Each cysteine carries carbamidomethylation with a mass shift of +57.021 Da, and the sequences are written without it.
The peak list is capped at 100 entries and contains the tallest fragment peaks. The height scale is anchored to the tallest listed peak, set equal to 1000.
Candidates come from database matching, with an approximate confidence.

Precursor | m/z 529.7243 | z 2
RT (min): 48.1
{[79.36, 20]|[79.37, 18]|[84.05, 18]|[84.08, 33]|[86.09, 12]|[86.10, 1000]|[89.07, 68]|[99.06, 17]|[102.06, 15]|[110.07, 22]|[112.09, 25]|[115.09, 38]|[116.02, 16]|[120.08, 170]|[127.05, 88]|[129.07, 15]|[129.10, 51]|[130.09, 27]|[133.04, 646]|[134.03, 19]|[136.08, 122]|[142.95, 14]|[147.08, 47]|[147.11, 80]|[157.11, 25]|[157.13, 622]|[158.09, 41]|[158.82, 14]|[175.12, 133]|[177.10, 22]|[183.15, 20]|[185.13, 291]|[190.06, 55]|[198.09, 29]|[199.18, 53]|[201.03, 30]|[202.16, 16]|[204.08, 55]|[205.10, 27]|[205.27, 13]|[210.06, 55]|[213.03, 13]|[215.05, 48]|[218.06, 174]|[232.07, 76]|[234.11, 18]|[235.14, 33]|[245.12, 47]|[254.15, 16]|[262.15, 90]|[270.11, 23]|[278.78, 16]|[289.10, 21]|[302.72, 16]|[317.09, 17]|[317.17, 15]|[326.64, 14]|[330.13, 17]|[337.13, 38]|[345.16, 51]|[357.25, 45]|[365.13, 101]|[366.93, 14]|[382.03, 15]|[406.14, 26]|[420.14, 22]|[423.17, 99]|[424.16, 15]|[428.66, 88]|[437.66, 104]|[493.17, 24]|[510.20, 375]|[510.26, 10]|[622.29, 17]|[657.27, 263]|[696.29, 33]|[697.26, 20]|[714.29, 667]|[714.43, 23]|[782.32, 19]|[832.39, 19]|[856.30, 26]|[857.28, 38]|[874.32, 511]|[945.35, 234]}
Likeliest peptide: unassigned
Neutral mass: 1057.434 Da

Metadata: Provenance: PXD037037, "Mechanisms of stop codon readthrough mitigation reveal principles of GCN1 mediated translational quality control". The study's record names Caenorhabditis elegans and Homo sapiens. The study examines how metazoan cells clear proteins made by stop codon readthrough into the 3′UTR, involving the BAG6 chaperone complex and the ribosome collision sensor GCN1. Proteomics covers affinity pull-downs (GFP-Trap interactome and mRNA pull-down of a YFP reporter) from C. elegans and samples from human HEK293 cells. Digest: trypsin. Acquired on Q Exactive HF with HCD.